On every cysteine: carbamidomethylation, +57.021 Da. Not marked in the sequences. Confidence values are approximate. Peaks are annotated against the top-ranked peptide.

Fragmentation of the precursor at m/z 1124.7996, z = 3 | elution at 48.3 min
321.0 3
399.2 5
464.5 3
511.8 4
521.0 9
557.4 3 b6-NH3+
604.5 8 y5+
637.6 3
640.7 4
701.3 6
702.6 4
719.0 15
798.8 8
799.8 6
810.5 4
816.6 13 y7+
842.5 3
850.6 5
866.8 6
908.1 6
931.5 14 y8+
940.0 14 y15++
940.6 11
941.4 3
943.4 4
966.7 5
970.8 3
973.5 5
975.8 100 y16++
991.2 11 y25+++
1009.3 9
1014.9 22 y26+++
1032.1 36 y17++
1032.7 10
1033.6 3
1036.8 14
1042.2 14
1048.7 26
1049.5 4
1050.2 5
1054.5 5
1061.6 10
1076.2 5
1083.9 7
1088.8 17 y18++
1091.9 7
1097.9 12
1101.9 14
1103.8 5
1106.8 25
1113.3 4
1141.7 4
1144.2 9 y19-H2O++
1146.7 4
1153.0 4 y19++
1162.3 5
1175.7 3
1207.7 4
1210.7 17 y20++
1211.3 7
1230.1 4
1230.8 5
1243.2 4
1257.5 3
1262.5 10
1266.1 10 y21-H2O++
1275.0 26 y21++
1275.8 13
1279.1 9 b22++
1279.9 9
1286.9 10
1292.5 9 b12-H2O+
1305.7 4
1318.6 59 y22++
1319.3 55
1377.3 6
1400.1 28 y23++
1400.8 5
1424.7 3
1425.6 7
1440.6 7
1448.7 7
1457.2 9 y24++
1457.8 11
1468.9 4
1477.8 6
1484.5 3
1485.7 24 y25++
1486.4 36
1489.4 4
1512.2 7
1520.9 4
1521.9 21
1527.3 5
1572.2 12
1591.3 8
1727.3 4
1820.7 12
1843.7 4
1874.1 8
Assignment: ETTAGNYSEDEIIAM[+15.9949]LHECNM[+15.9949]DPDETAQR
Match probability: 99%
Modified residues: oxidation on M15 and oxidation on M21
Theoretical neutral mass: 3371.3864 Da
Mass error: -2.8 ppm
Matched intensity: 41%
Backbone bonds with an ion: 15 of 28
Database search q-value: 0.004
Measured neutral mass: 3371.377 Da

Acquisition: The sample was sourced from Arabidopsis thaliana. The sample: material: leaf; time: 6 weeks after germination; medium: soil, short-day; extract: Strep-Tactin XT affinity pull-down eluate. Enzyme used for proteolysis: trypsin. Which instrument and fragmentation? Q Exactive HF and CID. Fragment tolerance: 0.5 m/z.